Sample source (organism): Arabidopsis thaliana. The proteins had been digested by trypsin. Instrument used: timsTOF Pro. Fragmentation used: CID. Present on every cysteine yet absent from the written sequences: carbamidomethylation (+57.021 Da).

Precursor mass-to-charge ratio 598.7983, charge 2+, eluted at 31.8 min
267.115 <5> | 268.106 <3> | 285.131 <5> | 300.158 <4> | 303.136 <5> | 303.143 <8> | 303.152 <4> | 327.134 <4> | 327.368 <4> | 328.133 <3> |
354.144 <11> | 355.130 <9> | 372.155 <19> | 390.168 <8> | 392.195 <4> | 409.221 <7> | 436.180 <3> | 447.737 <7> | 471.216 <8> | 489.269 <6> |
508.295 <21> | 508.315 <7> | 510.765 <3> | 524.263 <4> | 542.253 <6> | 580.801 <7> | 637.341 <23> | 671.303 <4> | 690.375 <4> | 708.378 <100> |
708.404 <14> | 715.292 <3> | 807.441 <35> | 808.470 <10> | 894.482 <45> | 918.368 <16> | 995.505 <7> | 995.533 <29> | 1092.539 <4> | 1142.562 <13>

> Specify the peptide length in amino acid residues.
11 residues long.

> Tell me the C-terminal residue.
Residue: arginine (R).

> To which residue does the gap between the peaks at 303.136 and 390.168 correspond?
A gap of 87.032 fits serine (S), residue mass 87.032.

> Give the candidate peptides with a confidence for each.
NSTSVAEVFSR 99%

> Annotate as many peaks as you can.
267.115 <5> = ? | 268.106 <3> = ? | 285.131 <5> = ? | 300.158 <4> = int VAE | 303.136 <5> = b3 | 303.143 <8> = ? | 303.152 <4> = ? | 327.134 <4> = ? | 327.368 <4> = ? | 328.133 <3> = ? |
354.144 <11> = ? | 355.130 <9> = ? | 372.155 <19> = b4-H2O | 390.168 <8> = b4 | 392.195 <4> = y3-NH3 | 409.221 <7> = y3 | 436.180 <3> = ? | 447.737 <7> = y8^2+ | 471.216 <8> = b5-H2O | 489.269 <6> = y9-H2O^2+ |
508.295 <21> = y4 | 508.315 <7> = ? | 510.765 <3> = ? | 524.263 <4> = ? | 542.253 <6> = b6-H2O | 580.801 <7> = ? | 637.341 <23> = y5 | 671.303 <4> = b7-H2O | 690.375 <4> = y6-H2O | 708.378 <100> = y6 |
708.404 <14> = ? | 715.292 <3> = ? | 807.441 <35> = y7 | 808.470 <10> = ? | 894.482 <45> = y8 | 918.368 <16> = ? | 995.505 <7> = ? | 995.533 <29> = y9 | 1092.539 <4> = ? | 1142.562 <13> = ?